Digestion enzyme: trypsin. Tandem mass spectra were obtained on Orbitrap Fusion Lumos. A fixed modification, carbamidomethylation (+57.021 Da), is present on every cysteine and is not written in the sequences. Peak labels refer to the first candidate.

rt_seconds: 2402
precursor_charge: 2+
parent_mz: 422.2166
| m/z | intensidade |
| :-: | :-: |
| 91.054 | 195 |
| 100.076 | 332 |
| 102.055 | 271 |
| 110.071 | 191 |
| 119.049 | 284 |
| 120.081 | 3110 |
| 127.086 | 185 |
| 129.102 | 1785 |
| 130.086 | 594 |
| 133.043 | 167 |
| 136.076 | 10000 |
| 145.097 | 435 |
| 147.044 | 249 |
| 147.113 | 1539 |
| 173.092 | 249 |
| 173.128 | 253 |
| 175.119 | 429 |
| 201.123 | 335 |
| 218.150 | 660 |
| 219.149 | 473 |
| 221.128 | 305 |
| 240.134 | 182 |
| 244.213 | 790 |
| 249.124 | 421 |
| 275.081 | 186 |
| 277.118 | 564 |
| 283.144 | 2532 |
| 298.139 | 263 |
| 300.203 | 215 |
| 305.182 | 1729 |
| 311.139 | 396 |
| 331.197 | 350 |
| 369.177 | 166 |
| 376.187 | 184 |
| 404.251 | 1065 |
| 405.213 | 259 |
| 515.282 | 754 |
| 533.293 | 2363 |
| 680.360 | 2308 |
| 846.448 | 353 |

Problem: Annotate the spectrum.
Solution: 147.113 is y1, 218.150 is y2, 305.182 is y3, 404.251 is y4, 533.293 is y5, 680.360 is y6, 311.139 is b2, 129.102 is y1-H2O, 130.086 is y1-NH3, 201.123 is y2-NH3, 515.282 is y5-H2O, 283.144 is a2, 249.124 is internal-FE-CO, 277.118 is internal-FE, 376.187 is internal-FEV, 102.055 is imm(E), 120.081 is imm(F), 136.076 is imm(Y)

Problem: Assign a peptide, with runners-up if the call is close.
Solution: YFEVSAK
P(correct): 99%

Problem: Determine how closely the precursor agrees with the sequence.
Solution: Computed m/z 422.2160, giving +1.5 ppm error.

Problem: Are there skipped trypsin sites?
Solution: No site was missed.

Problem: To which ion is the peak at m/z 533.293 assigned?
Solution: For m/z 533.293, the assignment is y5: the last 5 residues (EVSAK), charge 1+.